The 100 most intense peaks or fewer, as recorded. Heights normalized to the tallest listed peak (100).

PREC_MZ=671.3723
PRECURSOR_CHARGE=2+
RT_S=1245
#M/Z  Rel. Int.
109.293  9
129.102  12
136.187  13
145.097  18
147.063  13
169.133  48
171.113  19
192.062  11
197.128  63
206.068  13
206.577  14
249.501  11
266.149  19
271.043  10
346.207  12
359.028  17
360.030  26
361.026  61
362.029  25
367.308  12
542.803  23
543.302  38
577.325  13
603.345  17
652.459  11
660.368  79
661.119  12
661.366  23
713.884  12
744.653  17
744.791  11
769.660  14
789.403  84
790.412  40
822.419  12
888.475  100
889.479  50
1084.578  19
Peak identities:
| m/z | ion |
|---|---|
| 129.102 | y1-H2O |
| 169.133 | internal PV-CO |
| 171.113 | b2 |
| 197.128 | internal PV |
| 346.207 | y3 |
| 542.803 | y11++ |
| 603.345 | y6 |
| 660.368 | y7 |
| 661.366 | y7 M+1 |
| 789.403 | y8 |
| 790.412 | y8 M+1 |
| 888.475 | y9 |
| 889.479 | y9 M+1 |
Leading candidate: LGSPVVEGASVQAK
P(correct): 99%
Error: +0.1 ppm
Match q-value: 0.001
Protein: Large ribosomal subunit protein bL21 (rplU, Q18B24)

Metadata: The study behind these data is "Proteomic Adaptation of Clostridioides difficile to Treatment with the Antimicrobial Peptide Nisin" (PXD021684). The specimen is from Clostridioides difficile 630. Enzyme used for proteolysis: trypsin. These are HCD spectra.